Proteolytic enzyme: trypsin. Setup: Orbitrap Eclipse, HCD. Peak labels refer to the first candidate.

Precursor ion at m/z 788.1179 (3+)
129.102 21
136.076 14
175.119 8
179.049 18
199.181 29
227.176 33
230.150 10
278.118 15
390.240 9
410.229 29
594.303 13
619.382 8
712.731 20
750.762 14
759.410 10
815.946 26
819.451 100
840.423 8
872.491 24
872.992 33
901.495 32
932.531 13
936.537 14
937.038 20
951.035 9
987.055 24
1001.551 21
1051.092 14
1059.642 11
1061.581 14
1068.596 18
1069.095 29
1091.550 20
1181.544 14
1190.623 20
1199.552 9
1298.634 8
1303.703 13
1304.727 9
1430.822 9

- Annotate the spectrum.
  175.119 → y1 +R
594.303 → y5
819.451 → y7 +PK
410.229 → y7^2
932.531 → y8 +I
1061.581 → y9 +E
1190.623 → y10 +E
1303.703 → y11 +L
759.410 → y13^2 +DV
815.946 → y14^2 +L
872.491 → y15^2 +I
936.537 → y16^2 +K
987.055 → y17^2 +T
1068.596 → y18^2 +Y
712.731 → y18^3
227.176 → b2 +IL
390.240 → b3 +Y
619.382 → b5 +TK
1059.642 → b9
1430.822 → b12 +LEE
199.181 → a2
230.150 → int(TK)
136.076 → imm(Y)
872.992 → y15^2+i
937.038 → y16^2+i
1069.095 → y18^2+i

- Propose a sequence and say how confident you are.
  ILYTKILDVLEEIPKNAAYR
Estimated probability: 99%